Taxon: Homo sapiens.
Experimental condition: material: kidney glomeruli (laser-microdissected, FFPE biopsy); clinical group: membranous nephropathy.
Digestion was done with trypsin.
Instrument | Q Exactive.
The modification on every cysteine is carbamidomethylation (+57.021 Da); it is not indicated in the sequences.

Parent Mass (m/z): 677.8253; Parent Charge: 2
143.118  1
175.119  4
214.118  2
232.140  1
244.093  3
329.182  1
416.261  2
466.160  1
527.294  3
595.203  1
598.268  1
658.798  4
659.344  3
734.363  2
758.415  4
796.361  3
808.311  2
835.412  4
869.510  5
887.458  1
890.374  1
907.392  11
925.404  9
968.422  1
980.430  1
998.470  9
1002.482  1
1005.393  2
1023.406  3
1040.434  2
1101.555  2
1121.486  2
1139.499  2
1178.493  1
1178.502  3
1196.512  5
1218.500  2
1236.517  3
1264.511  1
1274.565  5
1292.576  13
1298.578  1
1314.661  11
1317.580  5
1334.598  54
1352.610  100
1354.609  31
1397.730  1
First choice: DAGIYTCIATNR
Estimated probability: 90%
Modified residues: only the fixed ones
Theoretical neutral mass: 1353.6347 Da
Explained intensity: 7%
Bonds covered: 5 of 11
Taxon: Homo sapiens
Order not shown by the fragments: D1-G3, C7-N11
Fragment annotation:
ion	m/z
y1	175.119
y6	734.363
y7	835.412
y8	998.470
b3	244.093